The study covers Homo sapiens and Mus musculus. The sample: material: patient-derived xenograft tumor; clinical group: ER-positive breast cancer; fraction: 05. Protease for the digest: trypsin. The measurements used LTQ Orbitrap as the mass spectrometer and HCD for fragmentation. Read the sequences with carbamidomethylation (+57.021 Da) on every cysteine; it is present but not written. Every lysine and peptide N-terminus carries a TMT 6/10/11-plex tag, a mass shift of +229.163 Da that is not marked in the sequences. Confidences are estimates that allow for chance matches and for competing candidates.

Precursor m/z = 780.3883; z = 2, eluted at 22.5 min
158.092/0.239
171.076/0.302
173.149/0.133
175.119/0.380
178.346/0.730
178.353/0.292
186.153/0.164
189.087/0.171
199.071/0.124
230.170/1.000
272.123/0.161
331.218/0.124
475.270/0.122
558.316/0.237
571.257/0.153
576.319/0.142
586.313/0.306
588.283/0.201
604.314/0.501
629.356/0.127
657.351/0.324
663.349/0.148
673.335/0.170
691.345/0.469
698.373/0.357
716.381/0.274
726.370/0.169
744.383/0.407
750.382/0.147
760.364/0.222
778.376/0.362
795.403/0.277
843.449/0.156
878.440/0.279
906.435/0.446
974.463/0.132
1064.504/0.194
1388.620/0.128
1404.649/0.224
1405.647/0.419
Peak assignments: 158.092 = y1-NH3 | 175.119 = y1 | 230.170 = cleaved tag | 558.316 = a4 | 571.257 = y6-NH3 | 586.313 = b4 | 588.283 = y6 | 629.356 = a5 | 657.351 = b5 | 726.370 = b6-H2O | 744.383 = b6 | 843.449 = b7 | 974.463 = y10
Assignment: GGNQASVENGNAGR
Estimated confidence: probable
Mods: only the fixed ones
Molecular formula: C58[13C]4H103N22[15N]O24
Mass error: -1.9 ppm
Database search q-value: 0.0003
Species: Homo sapiens
Measured neutral mass: 1558.762 Da
Stretches of unproven order: G1-Q4, N9-G13